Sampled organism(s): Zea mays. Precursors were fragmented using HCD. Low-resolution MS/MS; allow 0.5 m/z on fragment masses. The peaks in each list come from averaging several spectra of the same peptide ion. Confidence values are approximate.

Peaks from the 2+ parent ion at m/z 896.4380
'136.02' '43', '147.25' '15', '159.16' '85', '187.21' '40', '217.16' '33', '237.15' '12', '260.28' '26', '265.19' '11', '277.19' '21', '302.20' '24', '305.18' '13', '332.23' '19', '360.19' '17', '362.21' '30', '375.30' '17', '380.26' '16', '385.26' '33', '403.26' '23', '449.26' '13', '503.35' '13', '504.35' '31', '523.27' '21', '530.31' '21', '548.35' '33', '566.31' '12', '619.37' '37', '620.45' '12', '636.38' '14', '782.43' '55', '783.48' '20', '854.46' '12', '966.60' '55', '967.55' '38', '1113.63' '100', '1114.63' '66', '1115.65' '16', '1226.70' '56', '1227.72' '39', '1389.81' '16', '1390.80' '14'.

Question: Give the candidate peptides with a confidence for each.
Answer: SVDTYIFALYDEDLK
Chance of being right: 99%

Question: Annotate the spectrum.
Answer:
m/z 147.25: y1
m/z 260.28: y2
m/z 375.30: y3
m/z 504.35: y4
m/z 619.37: y5
m/z 782.43: y6
m/z 966.60: y8
m/z 1113.63: y9
m/z 1226.70: y10
m/z 1389.81: y11
m/z 187.21: b2
m/z 302.20: b3
m/z 403.26: b4
m/z 566.31: b5
m/z 385.26: b4-H2O
m/z 548.35: b5-H2O
m/z 159.16: a2
m/z 136.02: immonium Y
m/z 620.45: y5+i
m/z 783.48: y6+i
m/z 967.55: y8+i
m/z 1114.63: y9+i
m/z 1227.72: y10+i
m/z 1390.80: y11+i

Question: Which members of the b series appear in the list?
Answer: b2, b3, b4 and b5.

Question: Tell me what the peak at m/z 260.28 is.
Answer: Assignment for m/z 260.28: y2, i.e. the last 2 residues (LK), charge 1+.

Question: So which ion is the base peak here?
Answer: The peak at m/z 1113.63 is the ion y9, which here means the last 9 residues (FALYDEDLK), charge 1+.